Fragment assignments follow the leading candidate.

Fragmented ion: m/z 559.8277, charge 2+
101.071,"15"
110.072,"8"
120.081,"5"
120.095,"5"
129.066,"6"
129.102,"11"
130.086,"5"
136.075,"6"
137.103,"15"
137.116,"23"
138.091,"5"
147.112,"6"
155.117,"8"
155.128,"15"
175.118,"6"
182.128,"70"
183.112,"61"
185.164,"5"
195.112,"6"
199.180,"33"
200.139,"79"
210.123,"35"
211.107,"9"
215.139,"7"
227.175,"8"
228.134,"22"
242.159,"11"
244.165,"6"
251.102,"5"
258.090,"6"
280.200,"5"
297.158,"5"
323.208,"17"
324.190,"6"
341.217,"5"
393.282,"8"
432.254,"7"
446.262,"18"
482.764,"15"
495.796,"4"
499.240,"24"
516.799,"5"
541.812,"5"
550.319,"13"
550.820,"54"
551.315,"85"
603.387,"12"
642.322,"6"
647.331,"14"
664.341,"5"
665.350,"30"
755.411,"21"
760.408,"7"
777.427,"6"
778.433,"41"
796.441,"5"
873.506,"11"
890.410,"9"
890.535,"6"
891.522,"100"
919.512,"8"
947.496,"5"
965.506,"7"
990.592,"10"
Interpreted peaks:
y1 +K(+8)	155.128
y2 +S	242.159
y4 +PC(cam)	499.240
y5 +R(+10)	665.350
y6 +I	778.433
y7 +L	891.522
y7(2+)	446.262
y8 +V	990.592
y8(2+)	495.796
b2 +QV	228.134
b3 +L	341.217
b8(2+)	482.764
y1-18	137.116
y7-18	873.506
b2-18	210.123
b2-17	211.107
b3-18	323.208
b3-17	324.190
b5-17	603.387
b8-17	947.496
a1	101.071
a2	200.139
parent-18(2+)	550.820
parent-17(2+)	551.315
internal LI-28	199.180
internal LI	227.175
internal PC(cam)	258.090
internal IR(+10)	280.200
internal LIR(+10)	393.282
Plausible peptides:
1) QVLIR(+10)PC(cam)SK(+8), probability 99%
Mods: a heavy SILAC label on R5, carbamidomethylation on C7 and a heavy SILAC label on K9; Matched intensity: 65%; Residues whose order the peaks leave open: P6-C7

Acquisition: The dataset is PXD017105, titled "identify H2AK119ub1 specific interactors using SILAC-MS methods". The origin of the sample is Homo sapiens. Sample details: strain: HEK293T; material: nuclear extract pull-down; extract: mononucleosome pull-down, in-gel digest; bait: H2AK119ub1 mononucleosome and unmodified H2A mononucleosome mixed. The peptides come from proteins digested with trypsin. The spectra come from Q Exactive, and fragmentation was by HCD.